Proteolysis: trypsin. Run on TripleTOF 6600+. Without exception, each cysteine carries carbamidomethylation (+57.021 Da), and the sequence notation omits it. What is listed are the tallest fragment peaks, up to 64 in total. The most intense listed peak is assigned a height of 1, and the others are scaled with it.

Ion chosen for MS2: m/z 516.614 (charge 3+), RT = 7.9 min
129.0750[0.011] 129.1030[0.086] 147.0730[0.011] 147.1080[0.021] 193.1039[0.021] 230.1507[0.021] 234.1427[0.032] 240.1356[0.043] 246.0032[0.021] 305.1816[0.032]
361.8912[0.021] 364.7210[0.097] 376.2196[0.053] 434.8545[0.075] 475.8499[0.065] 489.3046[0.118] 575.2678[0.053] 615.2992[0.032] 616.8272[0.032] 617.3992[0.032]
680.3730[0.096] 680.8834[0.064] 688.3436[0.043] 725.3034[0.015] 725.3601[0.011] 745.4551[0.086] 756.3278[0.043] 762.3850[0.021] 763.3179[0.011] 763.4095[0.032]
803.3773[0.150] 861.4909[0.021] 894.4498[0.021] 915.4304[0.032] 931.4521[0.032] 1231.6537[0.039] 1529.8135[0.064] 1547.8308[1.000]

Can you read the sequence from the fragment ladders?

At charge 3+, a precursor m/z of 516.614 gives a neutral mass of 1546.820 Da.

Series: y; read from: C-terminus; start: water plus a proton (19.018):
y2 234.1427: +215.1249 = possibly K + S (order not shown)
y3 305.1816: +71.0389 = A
y4 376.2196: +71.0380 = A
y5 489.3046: +113.0850 = L/I
y6 617.3992: +128.0946 = K
y7 745.4551: +128.0559 = Q
y ion 1231.6537: +486.1986 = an unread stretch
Last y -> MH+ (whole peptide): 316.17 = an unread stretch

b-ion ladder, read starting at the N-terminus, from a single proton (1.007):
b ion 575.2678: +574.2605 = an unread stretch
b ion 688.3436: +113.0758 = L/I
b ion 803.3773: +115.0337 = D

Joining the ladders at b 575.2678 and y 1231.6537: 258.09 = perhaps E + E

The steps fix [gap 316.17][gap 258.09]LDQKLAA[gap 215.1249], where a mass stands for residues that they leave open. Leu and Ile weigh the same, so both are written L.

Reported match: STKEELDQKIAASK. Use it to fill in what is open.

Gap 316.17 -> STK (316.175)
Gap 258.09 -> EE (258.085)
Gap 215.1249 -> SK (215.127)
Calculated mass 1546.820 Da; observed 1546.820 Da.

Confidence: 99%
Annotated peaks:
- 129.1030: y1-H2O+
- 234.1427: y2+
- 305.1816: y3+
- 364.7210: y7-NH3++
- 376.2196: y4+
- 489.3046: y5+
- 575.2678: b5+
- 617.3992: y6+
- 680.3730: y12++
- 688.3436: b6+
- 745.4551: y7+
- 803.3773: b7+
- 1231.6537: y11+
- 1547.8308: parent+